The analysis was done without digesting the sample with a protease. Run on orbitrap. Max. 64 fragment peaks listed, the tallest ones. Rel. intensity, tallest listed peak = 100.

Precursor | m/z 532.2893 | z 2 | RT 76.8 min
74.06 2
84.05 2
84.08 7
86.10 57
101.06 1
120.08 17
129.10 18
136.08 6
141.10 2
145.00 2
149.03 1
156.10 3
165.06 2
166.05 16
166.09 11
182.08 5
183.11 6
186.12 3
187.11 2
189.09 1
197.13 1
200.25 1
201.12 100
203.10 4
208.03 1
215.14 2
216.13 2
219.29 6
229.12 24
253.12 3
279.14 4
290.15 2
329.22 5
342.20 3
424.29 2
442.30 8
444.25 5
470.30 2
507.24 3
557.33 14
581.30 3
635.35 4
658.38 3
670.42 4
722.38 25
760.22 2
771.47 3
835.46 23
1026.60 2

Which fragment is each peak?
a2 = 201.12 | immonium L/I = 86.10 | y6 = 722.38 | b2 = 229.12 | y7 = 835.46 | y1 = 166.05 | b5 = 557.33 | internal IISK = 442.30 | immonium K-NH3 = 84.08 | internal ISK = 329.22 | internal SKID = 444.25 | b6 = 670.42 | y2 = 279.14 | y5 = 635.35 | y6-CH4SO = 658.38 | y4 = 507.24 | b3 = 342.20 | internal SK = 216.13 | y2-CH4SO = 215.14 | internal KIDL = 470.30

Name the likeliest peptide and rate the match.
DIISKIDLM(ox), probability 0.99

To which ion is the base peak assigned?
The identity of the m/z 201.12 peak is a2: the first 2 residues (DI), charge 1+, minus CO.

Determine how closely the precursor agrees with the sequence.
theoretical_mz=532.2888; error=+0.9 ppm.

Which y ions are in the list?
y1, y2, y4, y5, y6 and y7.

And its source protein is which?
Tubulin epsilon chain (TUBE1, Q9UJT0), residues 216 to 224.